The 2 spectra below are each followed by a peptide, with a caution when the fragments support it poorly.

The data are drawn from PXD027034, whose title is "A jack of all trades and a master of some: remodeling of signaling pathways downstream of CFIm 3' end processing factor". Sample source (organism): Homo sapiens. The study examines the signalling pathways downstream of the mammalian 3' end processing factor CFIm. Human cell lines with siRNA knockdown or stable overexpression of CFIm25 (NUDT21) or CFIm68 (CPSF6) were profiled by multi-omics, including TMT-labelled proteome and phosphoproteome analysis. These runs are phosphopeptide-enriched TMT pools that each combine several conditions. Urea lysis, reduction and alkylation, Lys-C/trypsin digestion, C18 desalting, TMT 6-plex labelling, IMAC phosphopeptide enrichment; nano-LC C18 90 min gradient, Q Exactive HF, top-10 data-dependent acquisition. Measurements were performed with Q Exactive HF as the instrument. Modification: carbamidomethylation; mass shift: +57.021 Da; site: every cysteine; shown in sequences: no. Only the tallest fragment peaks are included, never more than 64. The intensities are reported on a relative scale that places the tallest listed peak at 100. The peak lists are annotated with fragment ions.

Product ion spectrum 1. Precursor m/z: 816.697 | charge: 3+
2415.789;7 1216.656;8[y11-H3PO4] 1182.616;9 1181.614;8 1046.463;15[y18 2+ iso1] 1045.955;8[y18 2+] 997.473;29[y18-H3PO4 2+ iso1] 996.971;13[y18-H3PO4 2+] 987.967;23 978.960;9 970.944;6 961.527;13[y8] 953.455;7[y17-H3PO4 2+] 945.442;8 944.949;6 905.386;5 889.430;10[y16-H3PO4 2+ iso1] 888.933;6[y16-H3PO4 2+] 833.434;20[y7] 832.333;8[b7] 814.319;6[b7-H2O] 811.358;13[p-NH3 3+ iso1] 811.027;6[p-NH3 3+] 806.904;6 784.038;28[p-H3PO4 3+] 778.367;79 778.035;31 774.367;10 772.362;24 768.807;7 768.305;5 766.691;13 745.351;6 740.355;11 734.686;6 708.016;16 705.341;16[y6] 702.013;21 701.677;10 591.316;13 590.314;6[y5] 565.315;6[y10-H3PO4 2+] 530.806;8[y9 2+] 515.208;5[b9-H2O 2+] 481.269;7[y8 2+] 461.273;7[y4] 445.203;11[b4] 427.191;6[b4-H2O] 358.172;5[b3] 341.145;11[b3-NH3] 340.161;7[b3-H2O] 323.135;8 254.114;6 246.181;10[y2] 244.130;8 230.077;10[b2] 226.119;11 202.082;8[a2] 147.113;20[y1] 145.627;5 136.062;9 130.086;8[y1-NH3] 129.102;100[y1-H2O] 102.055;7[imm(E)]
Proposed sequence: NDKSEEEQSSSS(ph)VKKDETNVK
Confidence: low
Could also be: NDKSEEEQS(ph)SSSVKKDETNVK (very low); NDKSEEEQSSS(ph)SVKKDETNVK (very low); NDKSEEEQSS(ph)SSVKKDETNVK (very low)
Same sequence; the site is what is uncertain.

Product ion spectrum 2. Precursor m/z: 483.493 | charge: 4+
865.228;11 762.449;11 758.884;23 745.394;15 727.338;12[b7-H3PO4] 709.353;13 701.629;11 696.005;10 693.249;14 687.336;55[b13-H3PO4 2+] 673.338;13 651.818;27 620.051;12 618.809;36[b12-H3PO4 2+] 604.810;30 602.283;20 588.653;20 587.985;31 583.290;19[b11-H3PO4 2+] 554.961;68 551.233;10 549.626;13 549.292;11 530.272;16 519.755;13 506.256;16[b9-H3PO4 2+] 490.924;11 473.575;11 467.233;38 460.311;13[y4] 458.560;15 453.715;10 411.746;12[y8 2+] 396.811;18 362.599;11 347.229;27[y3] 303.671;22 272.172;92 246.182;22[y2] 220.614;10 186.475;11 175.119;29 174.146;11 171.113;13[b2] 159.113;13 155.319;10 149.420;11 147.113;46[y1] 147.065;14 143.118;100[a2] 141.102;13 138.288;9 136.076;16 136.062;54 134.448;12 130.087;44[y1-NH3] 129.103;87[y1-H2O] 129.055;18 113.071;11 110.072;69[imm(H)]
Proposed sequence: AVSREDS(ph)QRPGAHLTVK
Confidence: medium
Could also be: AVS(ph)REDSQRPGAHLTVK (very low)
Same sequence; the site is what is uncertain.